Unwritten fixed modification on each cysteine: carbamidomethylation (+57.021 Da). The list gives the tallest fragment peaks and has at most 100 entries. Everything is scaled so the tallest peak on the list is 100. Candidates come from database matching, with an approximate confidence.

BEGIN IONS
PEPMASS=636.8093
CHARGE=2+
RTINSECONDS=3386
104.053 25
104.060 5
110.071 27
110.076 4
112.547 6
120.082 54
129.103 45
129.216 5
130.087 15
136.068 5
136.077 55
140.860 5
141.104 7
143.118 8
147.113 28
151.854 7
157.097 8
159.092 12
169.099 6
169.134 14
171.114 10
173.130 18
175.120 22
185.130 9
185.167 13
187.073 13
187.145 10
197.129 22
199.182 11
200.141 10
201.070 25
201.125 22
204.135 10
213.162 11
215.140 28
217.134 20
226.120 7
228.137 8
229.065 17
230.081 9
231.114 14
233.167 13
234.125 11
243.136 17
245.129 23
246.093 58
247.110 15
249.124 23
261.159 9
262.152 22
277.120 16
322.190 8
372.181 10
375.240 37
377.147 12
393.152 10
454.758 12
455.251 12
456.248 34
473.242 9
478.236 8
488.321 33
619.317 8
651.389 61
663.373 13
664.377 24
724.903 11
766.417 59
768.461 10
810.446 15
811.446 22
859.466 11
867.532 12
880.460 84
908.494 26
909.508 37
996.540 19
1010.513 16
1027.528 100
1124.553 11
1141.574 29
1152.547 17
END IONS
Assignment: MNFNDYIISR
ID confidence: 0.99
PTMs: none
Theoretical neutral mass: 1271.5969 Da
Precursor error: +5.6 ppm
Intensity explained: 47%
Measured neutral mass: 1271.604 Da
Interpreted peaks:
y8	1027.528
y7	880.460
y5	651.389
y6	766.417
b2	246.093
Imm-Y	136.077
Imm-F	120.082
y3	375.240
y4	488.321
y9	1141.574
Imm-M	104.053
y2-NH3	245.129
int(IS)	201.125
y1	175.120
y2	262.152
int(IS-CO)	173.130
b2-NH3	229.065
y8-NH3	1010.513
int(FND)	377.147
y9-NH3	1124.553
int(ND)	230.081

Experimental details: The proteins had been digested by trypsin. Acquisition: HCD on Orbitrap Fusion Lumos.